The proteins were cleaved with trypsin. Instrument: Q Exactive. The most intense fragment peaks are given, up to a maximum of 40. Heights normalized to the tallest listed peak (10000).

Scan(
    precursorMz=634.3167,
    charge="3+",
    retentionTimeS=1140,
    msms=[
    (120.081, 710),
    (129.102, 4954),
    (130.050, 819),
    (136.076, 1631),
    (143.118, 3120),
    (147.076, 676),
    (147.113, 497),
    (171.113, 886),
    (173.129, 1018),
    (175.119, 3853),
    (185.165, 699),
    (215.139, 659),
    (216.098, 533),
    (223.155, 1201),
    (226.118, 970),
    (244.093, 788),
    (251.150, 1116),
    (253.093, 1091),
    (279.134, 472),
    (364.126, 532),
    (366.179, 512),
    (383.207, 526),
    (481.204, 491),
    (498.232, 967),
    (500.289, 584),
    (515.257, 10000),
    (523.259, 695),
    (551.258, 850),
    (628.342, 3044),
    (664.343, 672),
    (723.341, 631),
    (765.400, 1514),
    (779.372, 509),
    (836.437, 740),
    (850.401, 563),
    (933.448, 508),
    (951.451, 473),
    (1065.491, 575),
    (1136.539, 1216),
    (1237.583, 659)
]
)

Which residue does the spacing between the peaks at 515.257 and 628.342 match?
The gap equals 113.085 and corresponds to leucine or isoleucine (L/I), which has a residue mass of 113.084.

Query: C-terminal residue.
It is arginine (R).

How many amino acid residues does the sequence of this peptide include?
It has 17 residues.

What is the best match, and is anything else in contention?
- AVQDHIDATNAHLPQDR [99%]

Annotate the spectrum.
y1+ = 175.119, y4+ = 515.257, y5+ = 628.342, y6+ = 765.400, y6++ = 383.207, y7+ = 836.437, y11+ = 1237.583, b2+ = 171.113, b5+ = 551.258, b6+ = 664.343, b7+ = 779.372, b8+ = 850.401, b9+ = 951.451, b10+ = 1065.491, b11+ = 1136.539, y4-NH3+ = 498.232, b9-H2O+ = 933.448, a2+ = 143.118, a5+ = 523.259, internal-TN = 216.098, internal-HI-CO = 223.155, internal-PQ = 226.118, internal-QD = 244.093, internal-HI = 251.150, internal-DH = 253.093, internal-DHI = 366.179, internal-DHID = 481.204

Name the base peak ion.
m/z 515.257 is due to y4+, that is, the last 4 residues (PQDR), charge 1+.

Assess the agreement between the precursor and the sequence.
By calculation the m/z is 634.3135, which means an error of +5.0 ppm.